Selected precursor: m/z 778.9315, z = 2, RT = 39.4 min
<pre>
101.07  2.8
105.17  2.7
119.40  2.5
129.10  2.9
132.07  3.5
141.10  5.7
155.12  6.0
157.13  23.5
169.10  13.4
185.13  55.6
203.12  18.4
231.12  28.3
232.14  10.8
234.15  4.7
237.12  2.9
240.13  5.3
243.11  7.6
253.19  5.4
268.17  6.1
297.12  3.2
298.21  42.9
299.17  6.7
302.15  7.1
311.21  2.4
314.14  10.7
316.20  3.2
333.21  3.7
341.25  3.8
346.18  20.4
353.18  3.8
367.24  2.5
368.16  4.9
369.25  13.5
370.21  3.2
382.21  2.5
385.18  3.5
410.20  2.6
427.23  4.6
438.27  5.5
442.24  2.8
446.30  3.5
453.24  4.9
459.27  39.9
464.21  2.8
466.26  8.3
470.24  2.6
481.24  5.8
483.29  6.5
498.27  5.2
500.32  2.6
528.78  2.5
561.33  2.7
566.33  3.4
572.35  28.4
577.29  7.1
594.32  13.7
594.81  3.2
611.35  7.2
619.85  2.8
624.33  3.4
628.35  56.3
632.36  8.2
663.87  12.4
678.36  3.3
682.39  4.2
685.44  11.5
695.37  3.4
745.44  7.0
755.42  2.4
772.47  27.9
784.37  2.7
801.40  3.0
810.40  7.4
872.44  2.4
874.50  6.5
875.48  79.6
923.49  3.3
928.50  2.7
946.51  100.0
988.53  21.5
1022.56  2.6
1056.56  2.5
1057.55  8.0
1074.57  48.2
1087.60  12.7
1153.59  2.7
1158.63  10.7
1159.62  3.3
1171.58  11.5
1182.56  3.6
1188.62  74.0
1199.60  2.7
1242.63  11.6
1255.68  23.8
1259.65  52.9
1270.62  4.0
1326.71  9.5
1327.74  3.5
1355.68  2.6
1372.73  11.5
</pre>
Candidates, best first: {"ALLANQACSLILNGR": "very strong"}
PTMs: none | Molecular formula: C66H117N21O20S | Precursor mass error: -1.3 ppm | Share of listed intensity explained: 64% | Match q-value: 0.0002 | Source protein: Large ribosomal subunit protein bL17 (rplQ, B2UL54) | Location: 19-33 | Taxon: Akkermansia muciniphila | Neutral mass: 1555.848 Da | Residues whose order the peaks leave open: A1-L2, G14-R15
Ion assignments:
101.07: Q immonium
157.13: a(2)
185.13: b(2)
232.14: y(2)
243.11: internal-NQ
298.21: b(3)
299.17: internal-LAN
314.14: internal-ANQ
341.25: a(4)
346.18: y(3)
369.25: b(4)
385.18: internal-ANQA
427.23: internal-LANQ
442.24: y(4)-NH3
459.27: y(4)
466.26: b(5)-NH3
483.29: b(5)
528.78: y(10)-H2O++
572.35: y(5)
594.32: b(6)-NH3
594.81: y(11)++
611.35: b(6)
678.36: y(13)-NH3++
682.39: b(7)
685.44: y(6)
772.47: y(7)
875.48: y(8)
928.50: y(9)-H2O
946.51: y(9)
1056.56: y(10)-H2O
1057.55: y(10)-NH3
1074.57: y(10)
1188.62: y(11)
1242.63: y(12)-NH3
1259.65: y(12)
1372.73: y(13)
Apparently also in the isolation window: VMAPAVNELADIVSK/2 at m/z 778.92, with b(2) 231.12, y(2) 234.15, b(3) 302.15, y(3) 333.21, y(4) 446.30, b(5) 470.24, y(5) 561.33, y(6) 632.36, y(9) 988.53, y(10) 1087.60, y(11) 1158.63, y(12) 1255.68

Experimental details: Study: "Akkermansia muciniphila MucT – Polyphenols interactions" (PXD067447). The sample derives from Akkermansia muciniphila ATCC BAA-835. Experimental condition: strain: MucT (ATCC BAA-835); material: cells; medium: basal medium; treatment: vehicle control; time: 12 h. Digestion of the proteins employed trypsin. Instrument and fragmentation method: Orbitrap Exploris 480, HCD.